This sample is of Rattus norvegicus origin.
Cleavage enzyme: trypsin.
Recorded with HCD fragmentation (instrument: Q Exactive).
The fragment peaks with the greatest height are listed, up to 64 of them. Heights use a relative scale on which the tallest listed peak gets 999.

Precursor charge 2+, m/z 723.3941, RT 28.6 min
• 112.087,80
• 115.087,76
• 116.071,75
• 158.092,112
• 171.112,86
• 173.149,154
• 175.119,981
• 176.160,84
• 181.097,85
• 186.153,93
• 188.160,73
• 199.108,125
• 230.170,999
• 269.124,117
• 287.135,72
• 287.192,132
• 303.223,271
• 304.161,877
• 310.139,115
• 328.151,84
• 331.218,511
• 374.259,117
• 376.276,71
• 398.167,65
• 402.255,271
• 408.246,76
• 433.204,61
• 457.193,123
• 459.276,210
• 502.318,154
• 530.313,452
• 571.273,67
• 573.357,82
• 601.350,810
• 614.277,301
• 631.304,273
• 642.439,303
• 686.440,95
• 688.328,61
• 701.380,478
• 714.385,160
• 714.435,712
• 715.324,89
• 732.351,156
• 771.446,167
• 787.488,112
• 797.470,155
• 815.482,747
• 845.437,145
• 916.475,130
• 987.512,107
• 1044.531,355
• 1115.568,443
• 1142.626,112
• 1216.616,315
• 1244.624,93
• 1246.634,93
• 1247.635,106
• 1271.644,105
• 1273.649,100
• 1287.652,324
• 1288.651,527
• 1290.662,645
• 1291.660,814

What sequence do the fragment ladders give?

Precursor m/z 723.3941, charge 2+, neutral mass 1444.774 Da.

The y-ion series, read from the C-terminus, with a start of 19.018 (water plus a proton):
y1 175.119: +156.101 = R
y2 304.161: +129.042 = E
y3 433.204: +129.043 = E
y5 631.304: +198.100 = a gap consistent with P + T
y6 732.351: +101.047 = T
y7 845.437: +113.086 = L/I
y8 916.475: +71.038 = A
y9 987.512: +71.037 = A
y10 1044.531: +57.019 = G
y11 1115.568: +71.037 = A
From the end of the y ladder to the whole peptide (MH+): 330.21 = T with the terminal +229.16

Beginning at a proton (1.007), read the b ions from the N-terminus:
b1 331.218: +330.211 = T with the terminal +229.16
b2 402.255: +71.037 = A
b3 459.276: +57.021 = G
b4 530.313: +71.037 = A
b5 601.350: +71.037 = A
b6 714.435: +113.085 = L/I
b7 815.482: +101.047 = T
b(n) 1142.626: +327.144 = unidentified residues
Interval from the last b ion to the full peptide (MH+ less H2O): 285.14 = a gap consistent with E + R, or V + W

The steps fix (tmt)-TAGAALT[gap 198.100]EER, where a mass stands for residues that they leave open. I and L are not distinguished.

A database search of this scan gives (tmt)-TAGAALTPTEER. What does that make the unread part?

198.100 Da is PT, whose residues add up to 198.100.
Calculated mass 1444.772 Da; observed 1444.774 Da.

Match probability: 99%
Assigned peaks: imm. R-NH3 112.087 | y1-NH3 158.092 | TP-CO internal 171.112 | y1 175.119 | TP-H2O internal 181.097 | TP internal 199.108 | whole tag 230.170 | y2-NH3 287.135 | a1 303.223 | y2 304.161 | PTE-H2O internal 310.139 | PTE internal 328.151 | b1 331.218 | a2 374.259 | b2 402.255 | y3 433.204 | PTEE internal 457.193 | b3 459.276 | a4 502.318 | b4 530.313 | a5 573.357 | b5 601.350 | y5-NH3 614.277 | y5 631.304 | a6 686.440 | parent-H2O(2+) 714.385 | b6 714.435 | y6-NH3 715.324 | y6 732.351 | a7 787.488 | b7-H2O 797.470 | b7 815.482 | y7 845.437 | y8 916.475 | y9 987.512 | y10 1044.531 | y11 1115.568 | b10 1142.626